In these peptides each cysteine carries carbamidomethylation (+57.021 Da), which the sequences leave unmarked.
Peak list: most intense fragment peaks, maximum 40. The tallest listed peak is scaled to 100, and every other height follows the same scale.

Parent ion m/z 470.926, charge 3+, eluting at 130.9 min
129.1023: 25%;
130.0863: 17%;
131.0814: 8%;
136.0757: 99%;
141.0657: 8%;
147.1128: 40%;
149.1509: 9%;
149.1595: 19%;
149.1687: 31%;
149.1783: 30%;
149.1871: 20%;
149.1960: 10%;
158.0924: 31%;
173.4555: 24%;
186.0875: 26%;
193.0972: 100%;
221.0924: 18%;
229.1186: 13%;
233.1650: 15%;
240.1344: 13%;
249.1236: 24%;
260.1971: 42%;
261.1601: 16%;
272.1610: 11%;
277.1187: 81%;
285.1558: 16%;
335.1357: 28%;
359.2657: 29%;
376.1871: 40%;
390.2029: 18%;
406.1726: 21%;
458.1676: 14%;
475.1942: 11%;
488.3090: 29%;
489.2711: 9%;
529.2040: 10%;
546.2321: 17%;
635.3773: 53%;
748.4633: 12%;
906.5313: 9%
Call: GYNAVSALFEVLK
Probability: 99%
Also possible: none
PTMs: none | Calculated monoisotopic mass: 1409.7555 Da | Cleavages seen: 10 of 12 | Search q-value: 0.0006 | Taxon: Fusobacterium nucleatum | Measured neutral mass: 1409.756 Da | Order not fixed by the main ion series: G1-Y2, S6-A7
Fragment annotation:
129.1023: 25% [y1-H2O];
130.0863: 17% [y1-NH3];
131.0814: 8% [?];
136.0757: 99% [immonium Y];
141.0657: 8% [?];
147.1128: 40% [y1];
149.1509: 9% [?];
149.1595: 19% [?];
149.1687: 31% [?];
149.1783: 30% [?];
149.1871: 20% [?];
149.1960: 10% [?];
158.0924: 31% [internal NA-CO];
173.4555: 24% [?];
186.0875: 26% [internal NA];
193.0972: 100% [a2];
221.0924: 18% [b2];
229.1186: 13% [internal EV];
233.1650: 15% [internal LF-CO];
240.1344: 13% [?];
249.1236: 24% [internal FE-CO];
260.1971: 42% [y2];
261.1601: 16% [internal LF];
272.1610: 11% [internal SAL];
277.1187: 81% [internal FE];
285.1558: 16% [internal NAV];
335.1357: 28% [b3];
359.2657: 29% [y3];
376.1871: 40% [internal FEV];
390.2029: 18% [internal LFE];
406.1726: 21% [b4];
458.1676: 14% [?];
475.1942: 11% [?];
488.3090: 29% [y4];
489.2711: 9% [internal LFEV];
529.2040: 10% [?];
546.2321: 17% [?];
635.3773: 53% [y5];
748.4633: 12% [y6];
906.5313: 9% [y8]

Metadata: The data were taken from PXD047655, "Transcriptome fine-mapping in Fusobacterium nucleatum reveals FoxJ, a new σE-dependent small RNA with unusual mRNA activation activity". The biological source of the sample is Fusobacterium nucleatum subsp. nucleatum ATCC 23726. Recorded for this sample: strain: ATCC 23726; material: cells; genome: NZ_CP028109.1. The sample was digested using trypsin. Recorded with HCD fragmentation (instrument: Orbitrap Fusion).